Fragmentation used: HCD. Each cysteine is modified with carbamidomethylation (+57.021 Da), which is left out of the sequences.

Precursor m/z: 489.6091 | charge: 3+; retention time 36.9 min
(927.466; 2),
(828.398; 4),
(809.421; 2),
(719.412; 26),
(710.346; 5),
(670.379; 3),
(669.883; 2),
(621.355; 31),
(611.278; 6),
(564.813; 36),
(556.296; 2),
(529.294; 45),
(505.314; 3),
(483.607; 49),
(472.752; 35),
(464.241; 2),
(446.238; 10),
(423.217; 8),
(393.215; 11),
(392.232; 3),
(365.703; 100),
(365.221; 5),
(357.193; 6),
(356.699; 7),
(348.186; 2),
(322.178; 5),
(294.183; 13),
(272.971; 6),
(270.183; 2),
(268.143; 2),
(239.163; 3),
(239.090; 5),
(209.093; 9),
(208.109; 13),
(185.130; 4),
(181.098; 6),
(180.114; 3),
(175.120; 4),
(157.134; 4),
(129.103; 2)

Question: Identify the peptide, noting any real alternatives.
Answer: QPLAIVDQRPSSR, 99%

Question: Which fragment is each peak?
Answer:
157.13 int(LA-CO)
175.12 y1+
185.13 int(LA)
208.11 b2-H2O+
209.09 b2-NH3+
322.18 b3-NH3+
356.70 y6-H2O++
357.19 y6-NH3++
365.70 y6++
392.23 b4-H2O+
393.22 b4-NH3+
423.22 y7++
446.24 y4+
464.24 y8-NH3++
472.75 y8++
483.61 prec-H2O+++
505.31 b5-H2O+
529.29 y9++
556.30 y10-NH3++
564.81 y10++
621.36 y11++
669.88 y12++
670.38 y12++ 13C
719.41 b7-H2O+
828.40 y7-NH3+
927.47 y8-NH3+

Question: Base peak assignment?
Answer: The ion y6++ gives the peak at m/z 365.703; it corresponds to the last 6 residues (QRPSSR), charge 2+.

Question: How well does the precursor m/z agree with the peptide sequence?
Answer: Taking 489.6073 as the calculated m/z, the error equals +3.6 ppm.

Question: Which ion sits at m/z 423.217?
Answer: The peak at m/z 423.217 is assigned to y7++, which represents the last 7 residues (DQRPSSR), charge 2+.

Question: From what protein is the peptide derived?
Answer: Gap junction alpha-1 protein (GJA1, P17302), residues 354 to 366.